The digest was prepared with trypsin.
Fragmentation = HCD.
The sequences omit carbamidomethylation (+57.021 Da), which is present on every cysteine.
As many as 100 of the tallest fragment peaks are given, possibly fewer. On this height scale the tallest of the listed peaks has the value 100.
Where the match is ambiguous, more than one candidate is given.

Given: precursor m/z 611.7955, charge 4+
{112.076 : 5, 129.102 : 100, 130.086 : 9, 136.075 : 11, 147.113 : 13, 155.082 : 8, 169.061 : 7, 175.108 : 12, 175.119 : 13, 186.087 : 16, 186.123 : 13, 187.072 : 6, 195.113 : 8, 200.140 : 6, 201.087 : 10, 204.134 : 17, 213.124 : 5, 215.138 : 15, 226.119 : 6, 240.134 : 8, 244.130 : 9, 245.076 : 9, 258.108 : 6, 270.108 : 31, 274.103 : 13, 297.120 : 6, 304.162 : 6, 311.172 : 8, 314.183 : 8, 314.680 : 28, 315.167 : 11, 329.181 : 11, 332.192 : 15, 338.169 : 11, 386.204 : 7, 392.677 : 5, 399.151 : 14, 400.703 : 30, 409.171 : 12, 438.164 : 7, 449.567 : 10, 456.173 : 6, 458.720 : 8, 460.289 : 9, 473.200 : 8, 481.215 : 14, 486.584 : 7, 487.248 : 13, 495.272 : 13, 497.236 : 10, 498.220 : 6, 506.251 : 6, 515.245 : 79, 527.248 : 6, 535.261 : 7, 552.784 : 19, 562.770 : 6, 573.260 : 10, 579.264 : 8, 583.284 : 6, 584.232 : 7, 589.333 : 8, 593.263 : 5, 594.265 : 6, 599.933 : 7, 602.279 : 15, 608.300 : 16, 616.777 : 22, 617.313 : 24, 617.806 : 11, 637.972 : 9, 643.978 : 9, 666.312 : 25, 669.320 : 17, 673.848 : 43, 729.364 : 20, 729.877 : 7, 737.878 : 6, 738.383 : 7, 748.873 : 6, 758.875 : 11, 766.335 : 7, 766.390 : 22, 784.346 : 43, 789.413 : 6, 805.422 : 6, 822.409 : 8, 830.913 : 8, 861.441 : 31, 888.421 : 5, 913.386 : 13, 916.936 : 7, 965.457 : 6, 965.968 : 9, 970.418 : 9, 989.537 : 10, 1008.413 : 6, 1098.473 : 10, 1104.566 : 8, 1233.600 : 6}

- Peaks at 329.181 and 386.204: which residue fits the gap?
  They sit 57.023 apart, and that matches glycine (G) (residue mass 57.021).

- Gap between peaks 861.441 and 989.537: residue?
  That is a gap of 128.096, so it matches lysine (K) (residue mass 128.095).

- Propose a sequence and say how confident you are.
  KAEGEPGDEGQLEDKGSQEKQGK
Reliability: 99%

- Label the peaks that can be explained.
  * 129.102 = y1-H2O
* 130.086 = y1-NH3
* 147.113 = y1
* 155.082 = int. PG
* 169.061 = int. EG-H2O
* 186.087 = int. GQ
* 186.123 = y2-H2O
* 187.072 = int. EG
* 200.140 = b2
* 201.087 = int. AE
* 204.134 = y2
* 244.130 = int. DK
* 245.076 = int. DE
* 258.108 = int. QE
* 270.108 = int. PGD
* 311.172 = b3-H2O
* 314.183 = y3-H2O
* 315.167 = y3-NH3
* 329.181 = b3
* 332.192 = y3
* 386.204 = b4
* 392.677 = b8^2
* 399.151 = int. EPGD
* 449.567 = y12^3
* 456.173 = int. PGDEG
* 460.289 = y4
* 487.248 = a5
* 495.272 = y9^2
* 497.236 = b5-H2O
* 498.220 = b5-NH3
* 515.245 = b5
* 552.784 = y10^2
* 584.232 = int. PGDEGQ
* 589.333 = y5
* 608.300 = y11-H2O^2
* 617.313 = y11^2
* 643.978 = y18^3
* 669.320 = b7
* 673.848 = y12^2
* 729.364 = y13-NH3^2
* 737.878 = y13^2
* 738.383 = y13^2+i
* 766.335 = b8-H2O
* 766.390 = y14^2
* 784.346 = b8
* 830.913 = y15^2
* 861.441 = y8
* 888.421 = y16^2
* 913.386 = b9
* 916.936 = y17^2
* 965.457 = y18^2
* 970.418 = b10
* 989.537 = y9
* 1098.473 = b11
* 1104.566 = y10
* 1233.600 = y11